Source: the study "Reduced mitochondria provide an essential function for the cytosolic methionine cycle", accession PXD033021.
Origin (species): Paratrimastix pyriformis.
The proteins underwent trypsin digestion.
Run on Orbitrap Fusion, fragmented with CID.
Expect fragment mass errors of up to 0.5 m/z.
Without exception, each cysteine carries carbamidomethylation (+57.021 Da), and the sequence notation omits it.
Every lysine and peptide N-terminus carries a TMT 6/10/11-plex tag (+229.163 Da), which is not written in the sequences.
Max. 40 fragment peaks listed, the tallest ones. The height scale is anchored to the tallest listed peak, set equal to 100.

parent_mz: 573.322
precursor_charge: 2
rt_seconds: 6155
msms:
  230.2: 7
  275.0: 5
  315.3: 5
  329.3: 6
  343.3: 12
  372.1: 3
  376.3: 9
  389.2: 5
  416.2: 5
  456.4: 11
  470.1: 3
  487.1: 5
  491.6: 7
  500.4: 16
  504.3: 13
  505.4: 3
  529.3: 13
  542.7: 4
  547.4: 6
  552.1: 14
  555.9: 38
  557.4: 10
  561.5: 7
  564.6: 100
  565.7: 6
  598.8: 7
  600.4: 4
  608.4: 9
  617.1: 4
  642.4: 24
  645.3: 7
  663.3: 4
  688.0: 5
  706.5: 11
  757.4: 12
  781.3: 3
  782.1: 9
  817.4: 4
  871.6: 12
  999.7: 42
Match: VSLLDNQQ (prob. 0.99)
Modified residues: only the fixed ones; Calculated monoisotopic mass: 1144.6291 Da; Matched intensity: 54%; Bond coverage: 7 of 7; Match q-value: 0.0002; Organism: Paratrimastix pyriformis; Residues whose order the peaks leave open: none
Fragment matches: p-18(2+) 564.6 | b7 999.7 | b4 642.4 | y4 504.3 | b3 529.3 | b5 757.4 | b6 871.6 | b1 329.3 | y3 389.2 | b2 416.2 | y2 275.0 | y4-17 487.1 | y7 817.4 | y5-17 600.4 | y3-17 372.1 | y4 M+1 505.4